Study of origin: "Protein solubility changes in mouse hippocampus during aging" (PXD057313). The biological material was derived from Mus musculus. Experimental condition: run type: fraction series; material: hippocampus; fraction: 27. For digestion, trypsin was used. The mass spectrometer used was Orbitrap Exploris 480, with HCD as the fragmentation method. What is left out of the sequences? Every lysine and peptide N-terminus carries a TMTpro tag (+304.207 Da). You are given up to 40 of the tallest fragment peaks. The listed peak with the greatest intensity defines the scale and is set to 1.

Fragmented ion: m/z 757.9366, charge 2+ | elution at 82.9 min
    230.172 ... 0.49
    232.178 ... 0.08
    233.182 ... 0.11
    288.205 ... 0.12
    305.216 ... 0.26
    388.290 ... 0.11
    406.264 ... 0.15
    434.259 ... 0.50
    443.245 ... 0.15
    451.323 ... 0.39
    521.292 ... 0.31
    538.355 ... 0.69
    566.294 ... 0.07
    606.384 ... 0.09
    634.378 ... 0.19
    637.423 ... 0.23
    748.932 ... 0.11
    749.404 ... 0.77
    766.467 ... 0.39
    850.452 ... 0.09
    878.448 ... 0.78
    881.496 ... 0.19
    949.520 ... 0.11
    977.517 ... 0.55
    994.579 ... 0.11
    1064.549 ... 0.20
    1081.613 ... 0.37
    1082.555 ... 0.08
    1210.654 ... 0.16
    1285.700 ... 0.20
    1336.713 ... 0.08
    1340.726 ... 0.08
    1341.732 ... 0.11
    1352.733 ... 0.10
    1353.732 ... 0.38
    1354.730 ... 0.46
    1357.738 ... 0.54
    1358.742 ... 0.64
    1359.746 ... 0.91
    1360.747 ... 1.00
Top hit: ESLDEVSK
Confidence: 99%
Modified residues: only the fixed ones
Error: +6.7 ppm
Explained intensity: 52%
Bond coverage: 7 of 7
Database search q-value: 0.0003
Precursor neutral mass: 1513.859 Da
Residues the ladder does not order: none
Explained peaks:
    230.172 ... 0.49 = unassigned
    232.178 ... 0.08 = unassigned
    233.182 ... 0.11 = unassigned
    288.205 ... 0.12 = unassigned
    305.216 ... 0.26 = intact tag
    388.290 ... 0.11 = unassigned
    406.264 ... 0.15 = a1
    434.259 ... 0.50 = b1
    443.245 ... 0.15 = unassigned
    451.323 ... 0.39 = y1
    521.292 ... 0.31 = b2
    538.355 ... 0.69 = y2
    566.294 ... 0.07 = unassigned
    606.384 ... 0.09 = a3
    634.378 ... 0.19 = b3
    637.423 ... 0.23 = y3
    748.932 ... 0.11 = parent-H2O++
    749.404 ... 0.77 = b4
    766.467 ... 0.39 = y4
    850.452 ... 0.09 = a5
    878.448 ... 0.78 = b5
    881.496 ... 0.19 = y5
    949.520 ... 0.11 = a6
    977.517 ... 0.55 = b6
    994.579 ... 0.11 = y6
    1064.549 ... 0.20 = b7
    1081.613 ... 0.37 = y7
    1082.555 ... 0.08 = unassigned
    1210.654 ... 0.16 = unassigned
    1285.700 ... 0.20 = unassigned
    1336.713 ... 0.08 = unassigned
    1340.726 ... 0.08 = unassigned
    1341.732 ... 0.11 = unassigned
    1352.733 ... 0.10 = unassigned
    1353.732 ... 0.38 = unassigned
    1354.730 ... 0.46 = unassigned
    1357.738 ... 0.54 = unassigned
    1358.742 ... 0.64 = unassigned
    1359.746 ... 0.91 = unassigned
    1360.747 ... 1.00 = unassigned